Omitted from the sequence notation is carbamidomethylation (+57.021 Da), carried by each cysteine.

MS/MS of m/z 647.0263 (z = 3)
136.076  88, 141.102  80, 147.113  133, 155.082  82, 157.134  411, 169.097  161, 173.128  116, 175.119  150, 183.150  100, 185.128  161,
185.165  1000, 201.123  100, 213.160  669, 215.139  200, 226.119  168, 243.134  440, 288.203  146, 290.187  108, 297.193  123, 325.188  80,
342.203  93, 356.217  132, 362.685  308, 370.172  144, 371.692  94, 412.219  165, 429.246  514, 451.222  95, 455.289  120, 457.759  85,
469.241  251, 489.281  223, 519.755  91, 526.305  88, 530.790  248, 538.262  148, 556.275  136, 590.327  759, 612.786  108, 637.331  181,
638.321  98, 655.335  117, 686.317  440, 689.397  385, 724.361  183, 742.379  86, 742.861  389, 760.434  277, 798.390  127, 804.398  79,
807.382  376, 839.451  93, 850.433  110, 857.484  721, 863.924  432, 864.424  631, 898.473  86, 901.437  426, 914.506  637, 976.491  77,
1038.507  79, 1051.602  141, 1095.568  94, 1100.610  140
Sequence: ALPTGNVSVSVGPAVTSQVR, probability 0.90
Mods: none; Monoisotopic mass: 1938.0534 Da; Error: +1.9 ppm; Bonds covered: 9 of 19; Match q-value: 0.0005; Protein: Cytochrome b-c1 complex subunit Rieske, mitochondrial (PSYICH_LOCUS13911, A0A9P0DAI0); Residues: 52-71; Organism: Psylliodes chrysocephalus; Measured neutral mass: 1938.057 Da; Residues the ladder does not order: A1-L2, P3-V9, S10-V11, S17-V19
Annotated peaks:
136.076  88 <none>, 141.102  80 <none>, 147.113  133 <none>, 155.082  82 <none>, 157.134  411 <a2>, 169.097  161 <none>, 173.128  116 <none>, 175.119  150 <y1>, 183.150  100 <none>, 185.128  161 <b2>,
185.165  1000 <none>, 201.123  100 <none>, 213.160  669 <none>, 215.139  200 <none>, 226.119  168 <internal GPA>, 243.134  440 <none>, 288.203  146 <none>, 290.187  108 <none>, 297.193  123 <none>, 325.188  80 <internal VGPA>,
342.203  93 <none>, 356.217  132 <none>, 362.685  308 <none>, 370.172  144 <internal PTGN>, 371.692  94 <none>, 412.219  165 <none>, 429.246  514 <y8 2+>, 451.222  95 <none>, 455.289  120 <none>, 457.759  85 <y9 2+>,
469.241  251 <internal PTGNV>, 489.281  223 <y4>, 519.755  91 <none>, 526.305  88 <none>, 530.790  248 <none>, 538.262  148 <none>, 556.275  136 <internal PTGNVS>, 590.327  759 <y5>, 612.786  108 <none>, 637.331  181 <none>,
638.321  98 <none>, 655.335  117 <none>, 686.317  440 <none>, 689.397  385 <y6>, 724.361  183 <none>, 742.379  86 <none>, 742.861  389 <none>, 760.434  277 <y7>, 798.390  127 <none>, 804.398  79 <none>,
807.382  376 <none>, 839.451  93 <none>, 850.433  110 <none>, 857.484  721 <y8>, 863.924  432 <none>, 864.424  631 <none>, 898.473  86 <none>, 901.437  426 <none>, 914.506  637 <y9>, 976.491  77 <none>,
1038.507  79 <none>, 1051.602  141 <none>, 1095.568  94 <none>, 1100.610  140 <y11>

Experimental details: Species sampled: Psylliodes chrysocephalus. Conditions of this sample: material: whole body, adult females (pool of 4). The protease used was trypsin. Spectra were recorded on Q Exactive using HCD fragmentation.